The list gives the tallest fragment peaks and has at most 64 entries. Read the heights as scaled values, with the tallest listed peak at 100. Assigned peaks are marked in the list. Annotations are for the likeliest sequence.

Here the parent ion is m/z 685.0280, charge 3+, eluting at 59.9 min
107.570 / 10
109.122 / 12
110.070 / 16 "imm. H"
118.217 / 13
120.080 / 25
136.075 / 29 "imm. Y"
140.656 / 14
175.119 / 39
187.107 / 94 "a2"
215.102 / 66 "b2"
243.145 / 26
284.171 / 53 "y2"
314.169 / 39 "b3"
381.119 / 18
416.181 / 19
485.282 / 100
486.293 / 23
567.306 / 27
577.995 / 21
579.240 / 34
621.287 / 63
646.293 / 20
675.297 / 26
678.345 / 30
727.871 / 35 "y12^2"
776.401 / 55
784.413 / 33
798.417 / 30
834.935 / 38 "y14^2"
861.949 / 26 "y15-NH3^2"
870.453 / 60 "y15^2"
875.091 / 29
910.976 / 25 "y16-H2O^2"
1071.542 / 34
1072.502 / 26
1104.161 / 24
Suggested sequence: DVVATIVYEIRPNPSDHK, probability 90%
Modified residues: none | Mass error: -0.9 ppm | Order not fixed by the main ion series: D1-V2, T5-I6, V7-D16, H17-K18

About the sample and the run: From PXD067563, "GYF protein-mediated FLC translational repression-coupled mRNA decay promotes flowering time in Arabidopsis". The analysed material came from Arabidopsis thaliana. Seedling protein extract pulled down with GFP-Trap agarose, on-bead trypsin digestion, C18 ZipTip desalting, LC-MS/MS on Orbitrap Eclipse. Conditions of this sample: material: seedlings; time: 1 week old; genotype: wild type; treatment: GFP-Trap pull-down; extract: GFP-Trap immunoprecipitate, on-bead digest. Digest: trypsin. How were the spectra acquired? On Orbitrap Eclipse, using HCD.